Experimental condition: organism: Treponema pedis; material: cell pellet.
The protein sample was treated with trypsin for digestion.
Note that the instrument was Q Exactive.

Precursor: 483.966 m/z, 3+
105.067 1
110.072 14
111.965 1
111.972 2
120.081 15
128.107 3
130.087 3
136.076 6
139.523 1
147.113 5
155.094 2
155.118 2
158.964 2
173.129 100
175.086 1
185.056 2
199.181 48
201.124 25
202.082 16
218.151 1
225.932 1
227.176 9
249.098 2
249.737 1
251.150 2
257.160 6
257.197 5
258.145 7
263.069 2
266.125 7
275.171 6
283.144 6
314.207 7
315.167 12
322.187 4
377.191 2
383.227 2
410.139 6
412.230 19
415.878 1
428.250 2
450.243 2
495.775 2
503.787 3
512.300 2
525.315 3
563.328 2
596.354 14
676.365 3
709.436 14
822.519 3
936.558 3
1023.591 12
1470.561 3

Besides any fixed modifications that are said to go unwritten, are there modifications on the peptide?
No, nothing to report.

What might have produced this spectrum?
SLLISNLLAIHQK
ID confidence: 0.99

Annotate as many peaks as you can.
147.113 = y1, 275.171 = y2, 412.230 = y3, 525.315 = y4, 596.354 = y5, 709.436 = y6, 822.519 = y7, 936.558 = y8, 1023.591 = y9, 512.300 = y9²⁺, 201.124 = b2, 314.207 = b3, 130.087 = y1-NH3, 257.160 = y2-H2O, 258.145 = y2-NH3, 503.787 = y9-NH3²⁺, 173.129 = a2, 199.181 = internal LL-CO, 202.082 = internal SN, 227.176 = internal LL, 251.150 = internal IH, 266.125 = internal HQ, 315.167 = internal ISN, 322.187 = internal AIH, 428.250 = internal LISN, 450.243 = internal AIHQ, 110.072 = H immonium

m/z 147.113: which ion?
Ion y1 is the peak at m/z 147.113: the last residue (K), charge 1+.

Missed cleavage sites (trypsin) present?
Zero missed sites.

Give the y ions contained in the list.
y1, y2, y3, y4, y5, y6, y7, y8 and y9.

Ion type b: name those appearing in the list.
b2 and b3.